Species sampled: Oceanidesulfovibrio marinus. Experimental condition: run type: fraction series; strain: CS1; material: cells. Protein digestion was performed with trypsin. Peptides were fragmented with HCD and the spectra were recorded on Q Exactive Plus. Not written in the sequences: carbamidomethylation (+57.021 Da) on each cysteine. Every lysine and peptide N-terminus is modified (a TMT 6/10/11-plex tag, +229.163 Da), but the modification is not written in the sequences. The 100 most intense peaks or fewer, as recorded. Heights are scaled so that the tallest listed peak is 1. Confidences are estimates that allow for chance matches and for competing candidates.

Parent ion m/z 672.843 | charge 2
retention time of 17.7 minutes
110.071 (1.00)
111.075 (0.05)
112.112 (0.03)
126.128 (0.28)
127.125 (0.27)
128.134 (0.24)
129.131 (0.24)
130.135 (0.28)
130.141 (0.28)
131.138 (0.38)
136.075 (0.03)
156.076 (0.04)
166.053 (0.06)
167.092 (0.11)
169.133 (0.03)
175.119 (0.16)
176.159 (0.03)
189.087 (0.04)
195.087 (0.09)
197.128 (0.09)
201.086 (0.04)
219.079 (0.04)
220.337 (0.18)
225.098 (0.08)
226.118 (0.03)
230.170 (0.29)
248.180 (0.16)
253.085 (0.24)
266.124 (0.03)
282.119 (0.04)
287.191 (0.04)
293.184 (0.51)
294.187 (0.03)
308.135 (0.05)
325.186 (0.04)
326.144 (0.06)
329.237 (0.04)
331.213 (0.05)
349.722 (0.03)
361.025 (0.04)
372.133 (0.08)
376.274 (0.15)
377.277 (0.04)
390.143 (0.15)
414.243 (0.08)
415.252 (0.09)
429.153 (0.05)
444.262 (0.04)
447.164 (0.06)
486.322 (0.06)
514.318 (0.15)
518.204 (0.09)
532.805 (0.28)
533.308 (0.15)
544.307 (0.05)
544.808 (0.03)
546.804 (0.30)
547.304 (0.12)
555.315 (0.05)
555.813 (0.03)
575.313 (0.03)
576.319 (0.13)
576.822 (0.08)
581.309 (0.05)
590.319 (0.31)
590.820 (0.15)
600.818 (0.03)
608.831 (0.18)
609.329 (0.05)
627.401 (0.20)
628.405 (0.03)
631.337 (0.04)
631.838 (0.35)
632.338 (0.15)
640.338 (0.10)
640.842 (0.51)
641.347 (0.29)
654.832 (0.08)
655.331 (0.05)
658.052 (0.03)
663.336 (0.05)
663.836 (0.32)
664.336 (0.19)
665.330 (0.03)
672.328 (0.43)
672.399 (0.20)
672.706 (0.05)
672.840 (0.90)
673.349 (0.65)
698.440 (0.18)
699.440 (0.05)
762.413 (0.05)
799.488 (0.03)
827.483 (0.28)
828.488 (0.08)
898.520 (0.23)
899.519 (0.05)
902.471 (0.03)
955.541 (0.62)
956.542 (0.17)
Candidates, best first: {"GQVLAEAGHSM[+15.9949]": 0.99}
Mods: oxidation on M11
Molecular formula: C53[13C]4H94N15[15N]O19S
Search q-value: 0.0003
Protein: DNA-directed RNA polymerase subunit beta (rpoB, A0ABX6NLD5)
Position in protein: 994-1004
Organism: Oceanidesulfovibrio marinus
Precursor neutral mass: 1343.671 Da
Specificity: one end was not made by the enzyme
What each peak is:
  110.071 immonium H
  672.840 prec(2+)
  955.541 b8
  640.842 prec-CH4SO(2+)
  131.138 reporter ion
  663.836 prec-H2O(2+)
  590.319 b10(2+)
  546.804 b9(2+)
  230.170 whole tag
  641.347 prec-CH4SO(2+)+i
  827.483 b6
  126.128 reporter ion
  130.141 reporter ion
  130.135 reporter ion
  127.125 reporter ion
  129.131 reporter ion
  128.134 reporter ion
  253.085 y2
  898.520 b7
  627.401 b4
  664.336 prec-H2O(2+)+i
  698.440 b5
  956.542 b8+i
  390.143 y3
  514.318 b3
  590.820 b10(2+)+i
  547.304 b9(2+)+i
  167.092 GH-CO internal
  518.204 y5
  415.252 b2
  195.087 GH internal
  372.133 y3-H2O
  828.488 b6+i
  225.098 HS internal
  447.164 y4
  486.322 a3
  326.144 y3-CH4SO
  166.053 y1
  899.519 b7+i
  581.309 b10-H2O(2+)
  429.153 y4-H2O
  699.440 b5+i
  111.075 immonium H+i
  282.119 GHS internal
  287.191 b1
  189.087 y2-CH4SO
  201.086 AE internal
  799.488 a6
  266.124 AGH internal
  628.405 b4+i